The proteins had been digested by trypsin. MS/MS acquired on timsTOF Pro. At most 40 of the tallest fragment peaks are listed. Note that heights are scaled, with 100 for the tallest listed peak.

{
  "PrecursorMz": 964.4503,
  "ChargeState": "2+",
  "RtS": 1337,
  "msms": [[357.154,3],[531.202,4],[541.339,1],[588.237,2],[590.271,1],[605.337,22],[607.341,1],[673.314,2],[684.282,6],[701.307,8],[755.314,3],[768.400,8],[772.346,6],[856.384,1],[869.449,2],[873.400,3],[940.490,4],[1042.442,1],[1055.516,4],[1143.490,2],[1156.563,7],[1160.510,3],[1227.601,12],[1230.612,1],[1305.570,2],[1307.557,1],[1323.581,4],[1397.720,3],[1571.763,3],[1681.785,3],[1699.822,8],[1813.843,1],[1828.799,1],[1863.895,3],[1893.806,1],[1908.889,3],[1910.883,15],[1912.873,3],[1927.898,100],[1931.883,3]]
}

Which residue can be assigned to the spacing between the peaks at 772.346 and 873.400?
For a gap of 101.054, the match is threonine (T), with residue mass 101.048.

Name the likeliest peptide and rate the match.
NNQC[Propionamide]GIATDATYPIM[Oxidation]TK (prob. 85%)

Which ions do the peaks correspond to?
b(3) at 357.154; b(4) at 531.202; y(5)-CH4SO at 541.339; y(5) at 605.337; a(6) at 673.314; b(6)-NH3 at 684.282; b(6) at 701.307; b(7)-NH3 at 755.314; y(6) at 768.400; b(7) at 772.346; y(7) at 869.449; b(8) at 873.400; y(8) at 940.490; b(10)-NH3 at 1042.442; y(9) at 1055.516; b(11)-NH3 at 1143.490; y(10) at 1156.563; b(11) at 1160.510; y(11) at 1227.601; b(12)-H2O at 1305.570; b(12) at 1323.581; y(13) at 1397.720; y(14) at 1571.763; y(15) at 1699.822; y(16) at 1813.843; parent at 1927.898